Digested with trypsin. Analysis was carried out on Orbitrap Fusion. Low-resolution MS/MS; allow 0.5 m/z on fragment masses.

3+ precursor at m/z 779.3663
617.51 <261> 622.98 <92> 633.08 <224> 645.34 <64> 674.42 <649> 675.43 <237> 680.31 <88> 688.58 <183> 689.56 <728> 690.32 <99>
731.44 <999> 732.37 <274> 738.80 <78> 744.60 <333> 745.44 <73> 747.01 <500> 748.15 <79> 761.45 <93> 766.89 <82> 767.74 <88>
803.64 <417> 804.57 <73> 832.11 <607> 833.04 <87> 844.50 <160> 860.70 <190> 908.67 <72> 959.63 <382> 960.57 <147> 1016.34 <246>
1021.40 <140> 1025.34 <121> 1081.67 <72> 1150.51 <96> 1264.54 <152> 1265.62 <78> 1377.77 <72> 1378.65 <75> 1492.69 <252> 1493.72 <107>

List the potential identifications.
EGVAFEDC[Carbamidomethyl]IENIDIGGPTMLR (prob. 99%)

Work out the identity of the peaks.
731.44: y7, 689.56: b12++, 674.42: y6, 832.11: b15++, 747.01: b13++, 803.64: b14++, 959.63: y9 or b18++, 732.37: y7 13C, 617.51: y5, 1492.69: b13, 675.43: y6 13C, 633.08: b11++, 860.70: b16++, 844.50: y8, 1264.54: b11, 1021.40: b9, 1493.72: b13 13C, 1150.51: b10, 680.31: b12-H2O++, 1265.62: b11 13C, 1378.65: b12 13C, 1081.67: b20++, 1377.77: b12

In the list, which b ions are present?
b9, b10, b11, b12, b13, b14, b15, b16 and b20.

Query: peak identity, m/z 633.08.
m/z 633.08, ion b11++, the first 11 residues (EGVAFEDCIEN), charge 2+.

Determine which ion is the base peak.
You are looking at y7 at m/z 731.44, which corresponds to the last 7 residues (GGPTMLR), charge 1+.

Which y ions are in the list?
y5, y6, y7 and y8.